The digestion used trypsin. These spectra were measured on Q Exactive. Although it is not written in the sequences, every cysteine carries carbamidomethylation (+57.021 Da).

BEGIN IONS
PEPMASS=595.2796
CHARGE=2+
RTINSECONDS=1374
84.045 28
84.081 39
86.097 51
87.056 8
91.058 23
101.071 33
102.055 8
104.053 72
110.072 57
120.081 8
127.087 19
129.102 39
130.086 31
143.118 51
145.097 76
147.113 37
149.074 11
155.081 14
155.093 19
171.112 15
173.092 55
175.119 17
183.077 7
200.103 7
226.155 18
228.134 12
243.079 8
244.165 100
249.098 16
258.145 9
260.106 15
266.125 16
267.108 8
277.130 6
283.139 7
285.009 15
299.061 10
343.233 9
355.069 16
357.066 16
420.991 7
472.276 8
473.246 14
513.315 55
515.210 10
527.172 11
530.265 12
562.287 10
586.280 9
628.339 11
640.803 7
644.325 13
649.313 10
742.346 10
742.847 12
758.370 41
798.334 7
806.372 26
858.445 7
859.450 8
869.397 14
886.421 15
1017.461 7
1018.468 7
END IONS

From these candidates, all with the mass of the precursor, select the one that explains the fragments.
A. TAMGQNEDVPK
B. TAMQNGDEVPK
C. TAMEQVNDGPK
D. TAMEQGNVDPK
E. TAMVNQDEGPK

B fits best.

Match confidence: 99%
Assignments: imm. E-H2O 84.045; imm. K-NH3 84.081; imm. N 87.056; imm. Q 101.071; imm. E 102.055; imm. M 104.053; y1-H2O 129.102; y1-NH3 130.086; a2 145.097; y1 147.113; b2-H2O 155.081; b2 173.092; y2-H2O 226.155; y2 244.165; y3 343.233; y4 472.276; y6 644.325; y7 758.370; y8-NH3 869.397; y8 886.421; y9 1017.461; y9 iso1 1018.468